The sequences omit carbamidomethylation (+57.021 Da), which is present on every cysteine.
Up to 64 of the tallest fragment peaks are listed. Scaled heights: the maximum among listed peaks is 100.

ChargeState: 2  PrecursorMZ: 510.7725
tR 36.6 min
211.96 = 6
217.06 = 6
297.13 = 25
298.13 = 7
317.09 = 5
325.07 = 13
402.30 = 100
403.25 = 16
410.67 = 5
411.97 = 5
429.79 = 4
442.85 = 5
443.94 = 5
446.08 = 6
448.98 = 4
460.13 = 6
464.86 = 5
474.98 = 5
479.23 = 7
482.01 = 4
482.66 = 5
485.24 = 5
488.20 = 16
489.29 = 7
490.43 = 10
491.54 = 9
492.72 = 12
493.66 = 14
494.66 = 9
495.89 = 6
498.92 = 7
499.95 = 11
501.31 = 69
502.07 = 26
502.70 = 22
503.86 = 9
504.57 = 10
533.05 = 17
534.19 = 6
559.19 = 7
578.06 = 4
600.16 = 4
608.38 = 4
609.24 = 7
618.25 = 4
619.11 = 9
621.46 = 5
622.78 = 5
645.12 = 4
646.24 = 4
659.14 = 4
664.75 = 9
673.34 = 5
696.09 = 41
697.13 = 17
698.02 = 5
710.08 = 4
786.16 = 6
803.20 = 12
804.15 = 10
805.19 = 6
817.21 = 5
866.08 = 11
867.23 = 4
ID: GPGLYTDIGK
Probability correct: 65%
Runners-up: GPGLYSEIGK - 10%
Another sequence also explains some of the peaks.
Neutral mass: 1019.530 Da
Labelled peaks under the best match:
mz,ion
317.09,y3
533.05,y5
696.09,y6
866.08,y8
211.96,b3
325.07,b4
488.20,b5
817.21,b8
297.13,a4
501.31,p-H2O²⁺
489.29,b5+i
534.19,y5+i
697.13,y6+i
867.23,y8+i

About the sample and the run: The sample was digested using trypsin. Peptide fragmentation: CID. The fragment scans are low resolution (about ±0.5 m/z).